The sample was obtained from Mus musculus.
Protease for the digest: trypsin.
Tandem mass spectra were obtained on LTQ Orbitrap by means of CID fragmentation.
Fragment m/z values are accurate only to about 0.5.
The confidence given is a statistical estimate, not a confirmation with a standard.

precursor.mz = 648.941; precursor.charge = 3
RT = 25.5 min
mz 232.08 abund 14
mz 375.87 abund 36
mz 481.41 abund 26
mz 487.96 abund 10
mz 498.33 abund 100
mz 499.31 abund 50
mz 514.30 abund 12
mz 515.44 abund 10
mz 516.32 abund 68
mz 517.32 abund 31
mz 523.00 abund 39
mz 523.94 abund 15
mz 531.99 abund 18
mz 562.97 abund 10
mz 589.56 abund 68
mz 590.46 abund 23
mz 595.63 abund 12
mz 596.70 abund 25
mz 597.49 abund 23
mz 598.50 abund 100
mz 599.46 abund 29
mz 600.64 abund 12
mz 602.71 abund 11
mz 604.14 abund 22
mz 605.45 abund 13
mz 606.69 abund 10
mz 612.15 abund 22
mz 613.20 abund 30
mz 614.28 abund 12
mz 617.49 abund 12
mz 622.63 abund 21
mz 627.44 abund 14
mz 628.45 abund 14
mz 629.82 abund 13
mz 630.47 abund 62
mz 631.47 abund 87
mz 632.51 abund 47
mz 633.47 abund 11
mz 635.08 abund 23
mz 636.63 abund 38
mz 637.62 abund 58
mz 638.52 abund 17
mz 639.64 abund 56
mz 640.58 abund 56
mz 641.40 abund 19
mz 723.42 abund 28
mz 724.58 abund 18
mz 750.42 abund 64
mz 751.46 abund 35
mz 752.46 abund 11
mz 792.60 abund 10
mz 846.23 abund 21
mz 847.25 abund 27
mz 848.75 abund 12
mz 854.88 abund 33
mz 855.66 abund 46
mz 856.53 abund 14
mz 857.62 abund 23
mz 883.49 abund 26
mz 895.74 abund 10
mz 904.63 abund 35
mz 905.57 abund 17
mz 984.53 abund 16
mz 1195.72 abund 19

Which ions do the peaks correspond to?
- 232.08: y2 +GR
- 723.42: y6
- 883.49: y7 +C[Carbamidomethyl]
- 984.53: y8 +T
- 1195.72: y10 +PN
- 598.50: y10²⁺
- 854.88: y14²⁺
- 904.63: y15²⁺ +V
- 498.33: b4
- 750.42: b6 +HD
- 375.87: b6²⁺
- 481.41: b8²⁺ +PN
- 531.99: b9²⁺ +T
- 612.15: b10²⁺ +C[Carbamidomethyl]
- 857.62: b14²⁺
- 751.46: b6+i

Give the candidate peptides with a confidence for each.
#1 HVC[Carbamidomethyl]THDPNTC[Carbamidomethyl]SFQEGR | secure

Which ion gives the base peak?
For m/z 498.33, the assignment is b4: the first 4 residues (HVCT), charge 1+.